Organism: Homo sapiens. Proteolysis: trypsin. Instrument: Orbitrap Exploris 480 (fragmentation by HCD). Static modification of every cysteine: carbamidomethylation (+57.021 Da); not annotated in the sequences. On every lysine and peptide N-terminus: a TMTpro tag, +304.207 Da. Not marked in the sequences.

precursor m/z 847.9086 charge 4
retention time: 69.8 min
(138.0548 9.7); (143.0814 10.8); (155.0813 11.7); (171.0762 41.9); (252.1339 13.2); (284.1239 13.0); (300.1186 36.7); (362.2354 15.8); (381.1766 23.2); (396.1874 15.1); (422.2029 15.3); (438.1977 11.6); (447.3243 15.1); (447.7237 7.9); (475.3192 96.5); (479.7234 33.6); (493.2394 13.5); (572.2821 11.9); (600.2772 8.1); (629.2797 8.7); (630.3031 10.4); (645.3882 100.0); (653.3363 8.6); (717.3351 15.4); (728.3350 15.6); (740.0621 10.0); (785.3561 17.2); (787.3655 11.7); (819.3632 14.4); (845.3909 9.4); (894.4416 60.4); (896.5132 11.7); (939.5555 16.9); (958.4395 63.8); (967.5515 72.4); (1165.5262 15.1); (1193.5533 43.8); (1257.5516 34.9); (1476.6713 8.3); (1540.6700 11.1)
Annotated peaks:
| m/z | ion |
|---|---|
| 143.0814 | int P[+15.9949]G-28 |
| 155.0813 | int GP |
| 171.0762 | int P[+15.9949]G |
| 252.1339 | int GPP |
| 284.1239 | int PGE |
| 300.1186 | int GEP[+15.9949] |
| 362.2354 | b1 |
| 381.1766 | int PPGE |
| 396.1874 | int P[+15.9949]GPQ |
| 422.2029 | int P[+15.9949]GPPG |
| 447.3243 | a2 |
| 447.7237 | y10-64^2 |
| 475.3192 | b2 |
| 479.7234 | y10^2 |
| 493.2394 | int P[+15.9949]GPPGA |
| 600.2772 | int P[+15.9949]GPQGF |
| 629.2797 | y13^2 |
| 630.3031 | y6 |
| 645.3882 | b4 |
| 653.3363 | y7-64 |
| 717.3351 | y7 |
| 787.3655 | y17-64^2 |
| 819.3632 | y17^2 |
| 845.3909 | y9 |
| 894.4416 | y10-64 |
| 896.5132 | b7 |
| 939.5555 | a8 |
| 958.4395 | y10 |
| 967.5515 | b8 |
| 1193.5533 | y13-64 |
| 1257.5516 | y13 |
| 1476.6713 | y16-64 |
| 1540.6700 | y16 |
Proposed peptides:
1. GLP[+15.9949]GPPGAP[+15.9949]GPQGFQGPPGEP[+15.9949]GEP[+15.9949]GASGPM[+15.9949]GPR - 25%